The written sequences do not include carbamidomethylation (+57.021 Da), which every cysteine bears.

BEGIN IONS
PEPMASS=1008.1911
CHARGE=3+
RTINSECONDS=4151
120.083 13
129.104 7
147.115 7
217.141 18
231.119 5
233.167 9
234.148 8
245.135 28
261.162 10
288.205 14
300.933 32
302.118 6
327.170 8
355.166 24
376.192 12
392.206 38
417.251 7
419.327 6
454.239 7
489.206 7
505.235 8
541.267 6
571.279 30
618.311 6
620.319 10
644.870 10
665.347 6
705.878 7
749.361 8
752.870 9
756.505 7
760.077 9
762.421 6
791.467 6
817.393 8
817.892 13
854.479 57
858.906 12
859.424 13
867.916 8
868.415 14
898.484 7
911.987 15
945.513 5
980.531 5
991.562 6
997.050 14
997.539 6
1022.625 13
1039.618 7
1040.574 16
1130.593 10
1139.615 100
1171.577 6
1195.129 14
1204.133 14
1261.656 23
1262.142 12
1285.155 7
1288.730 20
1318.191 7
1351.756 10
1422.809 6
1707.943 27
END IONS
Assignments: 120.083: immonium F | 129.104: y1-H2O | 147.115: y1 | 234.148: y2 | 327.170: a4 | 355.166: b4 | 454.239: b5 | 541.267: b6 | 644.870: y12(2+) | 752.870: b14(2+) | 817.393: b15(2+) | 817.892: b15(2+) 13C | 858.906: b16-H2O(2+) | 867.916: b16(2+) | 868.415: b16(2+) 13C | 991.562: y9 | 1285.155: y23(2+) | 1288.730: y12
Candidate: SN(-17.03)GLVSLVSHHNFEETPSLEAMVTLLSK (35%)
Measured neutral mass: 3021.551 Da

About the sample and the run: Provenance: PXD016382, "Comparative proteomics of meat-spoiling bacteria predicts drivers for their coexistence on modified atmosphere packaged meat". The digest was prepared with trypsin. For these measurements the instrument was Q Exactive HF-X and fragmentation was done by HCD.